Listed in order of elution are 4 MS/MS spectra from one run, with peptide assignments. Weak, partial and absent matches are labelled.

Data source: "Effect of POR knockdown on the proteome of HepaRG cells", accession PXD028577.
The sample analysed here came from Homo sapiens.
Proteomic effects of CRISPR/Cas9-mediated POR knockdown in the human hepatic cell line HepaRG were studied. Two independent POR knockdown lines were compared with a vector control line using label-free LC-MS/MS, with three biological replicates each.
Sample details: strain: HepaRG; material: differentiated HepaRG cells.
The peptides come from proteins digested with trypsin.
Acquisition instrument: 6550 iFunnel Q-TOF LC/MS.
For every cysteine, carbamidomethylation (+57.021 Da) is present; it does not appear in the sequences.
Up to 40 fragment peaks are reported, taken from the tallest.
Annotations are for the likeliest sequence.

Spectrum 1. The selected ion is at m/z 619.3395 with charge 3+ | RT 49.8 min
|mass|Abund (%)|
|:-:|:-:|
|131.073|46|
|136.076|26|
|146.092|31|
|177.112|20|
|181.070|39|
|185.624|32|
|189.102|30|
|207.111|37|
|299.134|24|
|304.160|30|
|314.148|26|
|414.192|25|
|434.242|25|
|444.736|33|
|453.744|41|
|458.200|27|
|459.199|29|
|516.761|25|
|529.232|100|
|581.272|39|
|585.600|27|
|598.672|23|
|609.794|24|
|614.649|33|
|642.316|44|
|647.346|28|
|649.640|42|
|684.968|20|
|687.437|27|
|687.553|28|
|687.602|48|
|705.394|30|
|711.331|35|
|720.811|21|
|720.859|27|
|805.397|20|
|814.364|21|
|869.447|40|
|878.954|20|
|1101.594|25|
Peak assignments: 458.200 (y4), 529.232 (y5 +A), 642.316 (y6 +L), 869.447 (y8 +NL), 647.346 (b6), 1101.594 (b10), 314.148 (b3-H2O), 207.111 (a2), 304.160 (a3)
Best candidate: FSPLTTNLINLLAEN[Ammonia-loss]GR, probability 0.35

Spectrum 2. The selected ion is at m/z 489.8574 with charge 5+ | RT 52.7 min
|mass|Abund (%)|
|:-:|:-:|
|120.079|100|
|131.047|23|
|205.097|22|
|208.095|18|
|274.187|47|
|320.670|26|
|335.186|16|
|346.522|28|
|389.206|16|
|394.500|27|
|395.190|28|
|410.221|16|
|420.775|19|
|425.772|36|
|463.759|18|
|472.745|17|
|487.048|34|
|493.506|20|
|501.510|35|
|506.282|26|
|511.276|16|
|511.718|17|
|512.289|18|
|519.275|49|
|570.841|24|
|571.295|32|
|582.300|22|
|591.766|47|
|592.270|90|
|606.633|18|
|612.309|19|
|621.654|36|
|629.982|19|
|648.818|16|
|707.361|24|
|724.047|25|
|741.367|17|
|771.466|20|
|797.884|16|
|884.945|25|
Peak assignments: nothing assigned
Best candidate: no peptide assigned

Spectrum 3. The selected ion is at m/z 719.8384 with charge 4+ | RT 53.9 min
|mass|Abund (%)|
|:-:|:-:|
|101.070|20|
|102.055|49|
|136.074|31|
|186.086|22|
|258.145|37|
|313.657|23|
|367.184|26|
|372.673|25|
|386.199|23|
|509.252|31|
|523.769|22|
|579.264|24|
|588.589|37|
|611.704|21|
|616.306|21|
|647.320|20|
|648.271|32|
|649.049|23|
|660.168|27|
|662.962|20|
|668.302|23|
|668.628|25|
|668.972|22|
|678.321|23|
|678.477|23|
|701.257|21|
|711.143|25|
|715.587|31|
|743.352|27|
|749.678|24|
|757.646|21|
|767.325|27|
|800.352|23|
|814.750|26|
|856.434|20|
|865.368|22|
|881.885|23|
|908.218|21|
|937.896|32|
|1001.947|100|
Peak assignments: 767.325 (y13(2+)), 1001.947 (y17(2+)), 648.271 (b5), 258.145 (y2-NH3), 743.352 (b6-H2O), 856.434 (b7-H2O), 101.070 (a1), 715.587 (p-NH3(4+)), 102.055 (immonium E), 136.074 (immonium Y)
Best candidate: QEFGWLIPMQLMSYPLSEGQLDQK + a calcium ion in place of two protons (+37.947 Da) (site open), probability 0.30

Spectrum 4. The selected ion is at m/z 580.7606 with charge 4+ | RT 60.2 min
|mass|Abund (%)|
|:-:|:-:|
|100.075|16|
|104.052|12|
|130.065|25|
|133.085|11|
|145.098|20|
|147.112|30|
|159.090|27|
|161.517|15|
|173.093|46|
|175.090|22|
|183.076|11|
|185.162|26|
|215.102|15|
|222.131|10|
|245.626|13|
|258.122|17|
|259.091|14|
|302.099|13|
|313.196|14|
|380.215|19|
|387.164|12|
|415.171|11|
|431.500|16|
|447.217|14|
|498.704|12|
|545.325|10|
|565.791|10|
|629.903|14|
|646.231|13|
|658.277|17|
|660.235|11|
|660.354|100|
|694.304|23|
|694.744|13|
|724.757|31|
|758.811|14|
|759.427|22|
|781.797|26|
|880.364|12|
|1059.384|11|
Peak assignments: 147.112 (y1 +K), 545.325 (y5), 660.354 (y6 +D), 759.427 (y7 +V), 380.215 (y7(2+)), 565.791 (y10(2+) +EEL), 173.093 (b2 +AT), 145.098 (a2), 302.099 (int. DEG), 104.052 (immonium M), 159.090 (immonium W)
Best candidate: ATFLDAWEAM[Oxidation]EELVDEGLVK with a calcium ion in place of two protons (+37.947 Da) (unlocalised), probability 0.35